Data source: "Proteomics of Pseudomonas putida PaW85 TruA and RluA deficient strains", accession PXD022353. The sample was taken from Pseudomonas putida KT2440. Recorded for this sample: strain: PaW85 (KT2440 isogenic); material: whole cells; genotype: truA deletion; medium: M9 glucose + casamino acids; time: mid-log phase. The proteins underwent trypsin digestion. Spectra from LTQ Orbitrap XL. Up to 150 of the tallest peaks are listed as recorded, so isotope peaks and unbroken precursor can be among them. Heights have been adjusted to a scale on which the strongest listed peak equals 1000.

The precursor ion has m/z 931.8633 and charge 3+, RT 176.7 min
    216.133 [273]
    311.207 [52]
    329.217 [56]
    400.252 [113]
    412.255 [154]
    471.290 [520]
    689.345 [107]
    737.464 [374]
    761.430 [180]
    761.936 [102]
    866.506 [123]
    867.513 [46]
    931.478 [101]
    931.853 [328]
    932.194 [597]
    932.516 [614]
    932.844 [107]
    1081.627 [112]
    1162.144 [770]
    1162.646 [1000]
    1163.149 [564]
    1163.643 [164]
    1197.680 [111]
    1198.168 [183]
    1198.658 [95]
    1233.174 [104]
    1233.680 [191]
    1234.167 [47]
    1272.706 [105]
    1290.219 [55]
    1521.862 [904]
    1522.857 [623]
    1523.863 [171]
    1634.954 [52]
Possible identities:
1. SKLAAPTEYVVLPETISKEPLGPVVR (0.90)
Mods: none; Formula: C128H213N31O38; Mass error: -0.3 ppm; Bonds covered: 9 of 25; From protein: Amino-acid ABC transporter-binding protein YhdW (yhdW, Q88NB5); Position in protein: 208-233; Neutral mass: 2792.568 Da
Annotated peaks:
- 737.464: y7
- 866.506: y8
- 1081.627: y10
- 1521.862: y14
- 761.430: y14(2+)
- 1634.954: y15
- 1162.144: y21(2+)
- 1233.174: y23(2+)
- 216.133: b2
- 329.217: b3
- 400.252: b4
- 471.290: b5
- 1272.706: b12
- 311.207: b3-H2O
- 931.853: precursor(3+)
- 689.345: int. PTEYVV
- 761.936: y14(2+) iso1
- 867.513: y8 iso1
- 932.194: precursor(3+) iso1
- 1162.646: y21(2+) iso1
- 1163.149: y21(2+) iso2
- 1163.643: y21(2+) iso3
- 1233.680: y23(2+) iso1
- 1522.857: y14 iso1
- 1523.863: y14 iso2